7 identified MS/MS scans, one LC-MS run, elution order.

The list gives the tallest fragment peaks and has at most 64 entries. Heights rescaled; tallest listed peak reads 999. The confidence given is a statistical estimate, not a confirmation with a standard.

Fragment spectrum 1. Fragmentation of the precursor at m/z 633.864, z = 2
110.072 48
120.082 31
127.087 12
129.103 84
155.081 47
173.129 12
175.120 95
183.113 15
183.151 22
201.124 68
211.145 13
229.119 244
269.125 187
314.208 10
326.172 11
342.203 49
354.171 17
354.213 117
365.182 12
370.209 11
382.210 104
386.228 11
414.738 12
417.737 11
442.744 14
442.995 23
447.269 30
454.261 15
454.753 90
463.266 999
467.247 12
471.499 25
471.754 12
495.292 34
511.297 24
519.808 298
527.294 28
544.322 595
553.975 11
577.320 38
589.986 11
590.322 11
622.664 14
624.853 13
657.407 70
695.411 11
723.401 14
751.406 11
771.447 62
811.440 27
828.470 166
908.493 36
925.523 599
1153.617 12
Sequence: LDLPGNLPGSKR
How sure: 0.99
Chemical formula: C55H95N17O17 | Bond coverage: 9 of 11 | Source protein: Proliferation marker protein Ki-67 (MKI67, P46013) | Measured neutral mass: 1265.713 Da
Peak identities:
mz,ion
175.12,y1
447.27,y4
544.32,y5
657.41,y6
771.45,y7
386.23,y7 2+
828.47,y8
414.74,y8 2+
925.52,y9
463.27,y9 2+
519.81,y10 2+
577.32,y11 2+
229.12,b2
342.20,b3
723.40,b7
527.29,y5-NH3
811.44,y8-NH3
908.49,y9-NH3
454.26,y9-H2O 2+
454.75,y9-NH3 2+
511.30,y10-NH3 2+
201.12,a2
314.21,a3
695.41,a7
624.85,prec-H2O 2+
127.09,internal-PG-CO
155.08,internal-PG
183.15,internal-LP-CO
211.15,internal-LP
269.13,internal-PGN
326.17,internal-DLP
370.21,internal-PGSK
382.21,internal-LPGN

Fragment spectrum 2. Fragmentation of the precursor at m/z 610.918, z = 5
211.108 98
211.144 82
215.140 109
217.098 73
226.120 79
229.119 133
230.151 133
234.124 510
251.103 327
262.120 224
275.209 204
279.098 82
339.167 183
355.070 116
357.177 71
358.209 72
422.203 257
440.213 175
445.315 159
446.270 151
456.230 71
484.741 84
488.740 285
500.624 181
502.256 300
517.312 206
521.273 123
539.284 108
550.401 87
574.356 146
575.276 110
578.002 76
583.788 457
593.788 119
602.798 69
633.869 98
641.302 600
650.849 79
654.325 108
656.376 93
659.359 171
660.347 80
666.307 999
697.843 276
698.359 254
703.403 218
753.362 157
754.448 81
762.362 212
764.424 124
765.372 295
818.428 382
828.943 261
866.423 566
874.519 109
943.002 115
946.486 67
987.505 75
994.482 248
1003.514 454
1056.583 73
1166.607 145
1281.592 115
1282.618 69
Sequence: NFTKYPKKFYPLEIDYGQDEEAVKK
How sure: 0.99
Chemical formula: C143H212N32O42 | Bond coverage: 14 of 24 | Source protein: Poly [ADP-ribose] polymerase 1 (PARP1, P09874) | Measured neutral mass: 3049.554 Da
Peak identities:
mz,ion
275.21,y2
445.32,y4
574.36,y5
703.40,y6
818.43,y7
946.49,y8
1003.51,y9
502.26,y9 2+
583.79,y10 2+
1281.59,y11
641.30,y11 2+
697.84,y12 2+
762.36,y13 2+
262.12,b2
654.33,b5
659.36,b10 2+
764.42,b12 2+
828.94,b13 2+
943.00,b15 2+
575.28,y10-NH3 2+
753.36,y13-H2O 2+
650.85,b10-NH3 2+
234.12,a2
211.14,internal-PL
229.12,internal-ID
230.15,internal-TK
251.10,internal-DY-CO
279.10,internal-DY
517.31,internal-KYPK
521.27,internal-FYPL

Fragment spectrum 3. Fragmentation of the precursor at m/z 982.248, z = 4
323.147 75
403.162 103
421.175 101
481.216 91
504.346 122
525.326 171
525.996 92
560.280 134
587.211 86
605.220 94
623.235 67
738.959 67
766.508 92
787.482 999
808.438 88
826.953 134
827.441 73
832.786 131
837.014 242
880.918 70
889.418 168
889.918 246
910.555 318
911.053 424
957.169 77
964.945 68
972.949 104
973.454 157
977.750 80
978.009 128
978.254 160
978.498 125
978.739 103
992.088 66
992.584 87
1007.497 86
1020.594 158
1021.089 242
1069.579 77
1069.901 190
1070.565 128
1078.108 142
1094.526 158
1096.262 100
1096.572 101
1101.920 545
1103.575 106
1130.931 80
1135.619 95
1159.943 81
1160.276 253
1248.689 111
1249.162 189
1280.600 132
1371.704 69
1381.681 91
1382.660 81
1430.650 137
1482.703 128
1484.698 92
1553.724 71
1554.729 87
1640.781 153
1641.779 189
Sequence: EN(+0.98)GFSSPPQIKDEPEDDGYFVPPKEDIKPLKRPR
How sure: 0.90
Chemical formula: C176H269N45O57 | Bond coverage: 15 of 33 | Source protein: DNA topoisomerase 1 (TOP1, P11387) | Measured neutral mass: 3924.963 Da
Peak identities:
mz,ion
766.51,y6
504.35,y8 2+
738.96,y12 2+
787.48,y13 2+
525.33,y13 3+
837.01,y14 2+
910.56,y15 2+
992.09,y16 2+
1020.59,y17 2+
1078.11,y18 2+
1135.62,y19 2+
832.79,y21 3+
1069.58,y27 3+
1101.92,y28 3+
1130.93,y29 3+
1159.94,y30 3+
623.24,b6
1430.65,b13
605.22,b6-H2O
977.75,prec-H2O 4+
911.05,y15 2+ iso1
978.01,prec-H2O 4+ iso1
978.25,prec-H2O 4+ iso2
978.50,prec-H2O 4+ iso3
992.58,y16 2+ iso1
1021.09,y17 2+ iso1
1160.28,y30 3+ iso1

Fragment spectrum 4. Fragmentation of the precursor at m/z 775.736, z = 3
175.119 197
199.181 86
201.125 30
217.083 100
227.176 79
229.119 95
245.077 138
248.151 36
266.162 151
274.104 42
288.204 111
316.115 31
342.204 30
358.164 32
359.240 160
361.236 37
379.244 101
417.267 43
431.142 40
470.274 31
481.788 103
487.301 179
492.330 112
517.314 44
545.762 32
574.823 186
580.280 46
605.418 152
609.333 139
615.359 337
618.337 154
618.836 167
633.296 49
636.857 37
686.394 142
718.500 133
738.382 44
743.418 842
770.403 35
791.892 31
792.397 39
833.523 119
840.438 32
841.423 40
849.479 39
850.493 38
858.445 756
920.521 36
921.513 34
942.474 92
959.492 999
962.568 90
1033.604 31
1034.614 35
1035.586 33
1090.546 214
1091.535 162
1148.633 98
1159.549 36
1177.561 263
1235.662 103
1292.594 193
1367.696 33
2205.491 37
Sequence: HKIIILDEADSMTDGAQQALR
How sure: 0.99
Chemical formula: C98H165N29O34S | Bond coverage: 19 of 20 | Source protein: Replication factor C subunit 2 (RFC2, P35250) | Measured neutral mass: 2324.186 Da
Peak identities:
mz,ion
175.12,y1
288.20,y2
359.24,y3
487.30,y4
615.36,y5
686.39,y6
743.42,y7
858.45,y8
959.49,y9
1177.56,y11
1292.59,y12
266.16,b2
379.24,b3
492.33,b4
605.42,b5
718.50,b6
833.52,b7
417.27,b7 2+
962.57,b8
481.79,b8 2+
1033.60,b9
1148.63,b10
574.82,b10 2+
1235.66,b11
618.34,b11 2+
791.89,b14 2+
470.27,y4-NH3
840.44,y8-H2O
841.42,y8-NH3
942.47,y9-NH3
1159.55,y11-H2O
580.28,y11-H2O 2+
248.15,b2-H2O
361.24,b3-H2O
609.33,b11-H2O 2+
199.18,internal-II-CO
201.13,internal-LD-CO
217.08,internal-TD
227.18,internal-II
229.12,internal-LD
245.08,internal-DE
274.10,internal-ADS
316.12,internal-DEA
342.20,internal-ILD
358.16,internal-LDE
431.14,internal-DEAD
618.84,b11 2+ iso1
792.40,b14 2+ iso1
1034.61,b9 iso1

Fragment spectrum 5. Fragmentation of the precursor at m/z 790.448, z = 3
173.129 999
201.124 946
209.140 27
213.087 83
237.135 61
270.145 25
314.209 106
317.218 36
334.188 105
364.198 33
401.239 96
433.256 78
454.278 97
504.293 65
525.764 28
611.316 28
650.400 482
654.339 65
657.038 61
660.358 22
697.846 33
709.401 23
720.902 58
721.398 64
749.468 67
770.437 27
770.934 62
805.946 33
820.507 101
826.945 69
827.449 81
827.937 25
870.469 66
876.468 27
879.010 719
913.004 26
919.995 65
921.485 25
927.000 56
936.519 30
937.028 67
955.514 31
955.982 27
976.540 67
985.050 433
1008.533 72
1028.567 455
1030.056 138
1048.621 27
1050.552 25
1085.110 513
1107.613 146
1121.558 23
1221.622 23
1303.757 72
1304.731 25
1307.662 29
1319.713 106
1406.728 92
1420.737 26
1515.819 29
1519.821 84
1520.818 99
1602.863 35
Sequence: TVISPDPNLRIDEVAVPVHVAK
How sure: 0.99
Chemical formula: C106H177N29O32 | Bond coverage: 11 of 21 | Source protein: DNA-directed RNA polymerase III subunit RPC1 (POLR3A, O14802) | Measured neutral mass: 2368.322 Da
Peak identities:
mz,ion
317.22,y3
454.28,y4
650.40,y6
749.47,y7
820.51,y8
1048.62,y10
879.01,y16 2+
936.52,y17 2+
985.05,y18 2+
1028.57,y19 2+
1085.11,y20 2+
201.12,b2
314.21,b3
401.24,b4
976.54,y18-NH3 2+
1602.86,b15-H2O
173.13,a2
209.14,internal-VH-CO
213.09,internal-PD
237.14,internal-VH
334.19,internal-PVH
433.26,internal-VPVH
504.29,internal-PVHVA
709.40,internal-PNLRID
937.03,y17 2+ iso1

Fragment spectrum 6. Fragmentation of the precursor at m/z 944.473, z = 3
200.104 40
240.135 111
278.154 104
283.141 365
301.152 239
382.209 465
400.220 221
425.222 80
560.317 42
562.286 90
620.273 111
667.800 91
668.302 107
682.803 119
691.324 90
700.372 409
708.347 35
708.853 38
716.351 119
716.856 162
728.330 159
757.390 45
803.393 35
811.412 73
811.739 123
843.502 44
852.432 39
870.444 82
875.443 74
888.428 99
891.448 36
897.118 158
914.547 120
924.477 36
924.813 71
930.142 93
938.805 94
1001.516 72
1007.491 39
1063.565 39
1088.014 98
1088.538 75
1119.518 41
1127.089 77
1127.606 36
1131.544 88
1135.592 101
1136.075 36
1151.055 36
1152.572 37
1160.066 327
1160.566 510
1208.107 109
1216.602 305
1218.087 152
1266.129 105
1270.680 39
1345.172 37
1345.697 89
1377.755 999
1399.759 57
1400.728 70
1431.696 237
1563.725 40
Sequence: (+43.01)-VGTVIGSNKLEQMPSKEDAIEHFMK
How sure: 0.99
Chemical formula: C122H199N33O40S2 | Bond coverage: 13 of 24 | Source protein: Poly [ADP-ribose] polymerase 1 (PARP1, P09874) | Measured neutral mass: 2830.397 Da
Peak identities:
mz,ion
278.15,y2
425.22,y3
562.29,y4
691.32,y5
875.44,y7
1119.52,y9
1431.70,y12
716.35,y12 2+
1131.54,y19 2+
1160.07,y20 2+
1216.60,y21 2+
1266.13,y22 2+
1345.17,y24 2+
897.12,y24 3+
200.10,b2
301.15,b3
400.22,b4
1400.73,b13
1151.06,y20-H2O 2+
1208.11,y21-NH3 2+
283.14,b3-H2O
382.21,b4-H2O
938.81,prec-NH3 3+
716.86,y12 2+ iso1
1160.57,y20 2+ iso1

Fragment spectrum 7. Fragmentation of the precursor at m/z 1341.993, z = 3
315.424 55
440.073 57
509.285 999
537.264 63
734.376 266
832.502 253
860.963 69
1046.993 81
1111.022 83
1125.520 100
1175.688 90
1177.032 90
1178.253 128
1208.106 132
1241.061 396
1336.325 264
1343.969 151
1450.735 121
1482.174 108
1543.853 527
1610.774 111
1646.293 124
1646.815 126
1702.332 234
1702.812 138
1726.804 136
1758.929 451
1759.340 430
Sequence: TEFDKLFEDLKEDDKTHEMEPAEAIETPLLPHQK
How sure: 0.90
Chemical formula: C178H275N43O61S | Bond coverage: 9 of 33 | Source protein: Helicase-like transcription factor (HLTF, Q14527) | Measured neutral mass: 4022.957 Da
Peak identities:
mz,ion
509.29,y4
832.50,y7
1175.69,y10
1543.85,y14
1702.33,y29 2+
734.38,b6
1125.52,b9
1610.77,b13
1111.02,b18 2+
1241.06,b20 2+
1336.33,prec-NH3 3+

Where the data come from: Material from Homo sapiens was analysed. Recorded for this sample: treatment: SP1 motif DNA; method: label-free; reduction/alkylation: TCEP and MMTS. Protease: trypsin. Tandem mass spectra were obtained by HCD.